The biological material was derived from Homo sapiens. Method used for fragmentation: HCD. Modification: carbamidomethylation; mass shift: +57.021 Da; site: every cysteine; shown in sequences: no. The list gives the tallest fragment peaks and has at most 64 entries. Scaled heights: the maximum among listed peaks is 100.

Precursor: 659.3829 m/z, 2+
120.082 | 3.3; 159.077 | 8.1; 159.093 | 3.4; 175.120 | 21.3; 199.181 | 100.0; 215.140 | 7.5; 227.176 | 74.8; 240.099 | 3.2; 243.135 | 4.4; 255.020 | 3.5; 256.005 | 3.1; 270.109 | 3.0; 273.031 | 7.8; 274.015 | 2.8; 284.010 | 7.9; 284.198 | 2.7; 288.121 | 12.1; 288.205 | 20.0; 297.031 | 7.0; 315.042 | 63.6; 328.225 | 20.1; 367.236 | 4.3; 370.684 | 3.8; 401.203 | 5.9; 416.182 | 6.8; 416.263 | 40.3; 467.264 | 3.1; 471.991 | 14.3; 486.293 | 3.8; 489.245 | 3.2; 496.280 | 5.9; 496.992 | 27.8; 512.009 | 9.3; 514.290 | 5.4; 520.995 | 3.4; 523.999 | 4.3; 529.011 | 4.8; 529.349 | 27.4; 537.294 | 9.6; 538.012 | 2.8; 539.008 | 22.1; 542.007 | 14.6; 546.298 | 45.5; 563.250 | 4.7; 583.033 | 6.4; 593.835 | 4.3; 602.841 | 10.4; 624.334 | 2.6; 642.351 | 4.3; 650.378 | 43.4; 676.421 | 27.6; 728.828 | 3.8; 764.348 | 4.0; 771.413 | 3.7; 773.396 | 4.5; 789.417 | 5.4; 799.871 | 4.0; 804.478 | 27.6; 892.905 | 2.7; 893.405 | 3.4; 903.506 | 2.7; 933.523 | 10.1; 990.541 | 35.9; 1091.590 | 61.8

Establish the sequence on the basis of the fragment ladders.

The precursor has m/z 659.3829 and charge 2+, which gives a neutral mass of 1316.751 Da.

y ions: C-terminus first, starting mass water plus a proton (19.018):
y1 175.120: +156.102 = R
y2 288.205: +113.085 = L/I
y3 416.263: +128.058 = Q
y4 529.349: +113.086 = L/I
y5 676.421: +147.072 = F
y6 804.478: +128.057 = Q
y7 933.523: +129.045 = E
y8 990.541: +57.018 = G
y9 1091.590: +101.049 = T
Final y -> MH+: 226.17 = perhaps L/I + L/I

b fragments, read from the N-terminus, starting with one proton (1.007):
b2 227.176: +226.169 = perhaps L/I + L/I
b3 328.225: +101.049 = T
b? 514.290: +186.065 = possibly W, or A + D, or E + G
b? 642.351: +128.061 = Q
b? 789.417: +147.066 = F

Together the steps give [226.169]TGEQFLQLR, with each open stretch written as its mass. L is written for L/I.

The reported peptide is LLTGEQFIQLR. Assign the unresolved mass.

226.169: LL, 226.168 by calculation
Peptide mass: 1316.745 Da (calculated).

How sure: 99%
Identified fragments: 175.120: y1, 288.205: y2, 416.263: y3, 529.349: y4, 676.421: y5, 804.478: y6, 933.523: y7, 467.264: y7²⁺, 990.541: y8, 1091.590: y9, 546.298: y9²⁺, 602.841: y10²⁺, 227.176: b2, 328.225: b3, 514.290: b5, 642.351: b6, 789.417: b7, 537.294: y9-H2O²⁺, 593.835: y10-H2O²⁺, 367.236: b4-H2O, 496.280: b5-H2O, 624.334: b6-H2O, 771.413: b7-H2O, 199.181: a2, 486.293: a5, 650.378: precursor-H2O²⁺, 159.077: int. TG, 215.140: int. LT, 270.109: int. TGE-H2O, 288.121: int. TGE, 401.203: int. LTGE, 416.182: int. TGEQ, 120.082: imm(F)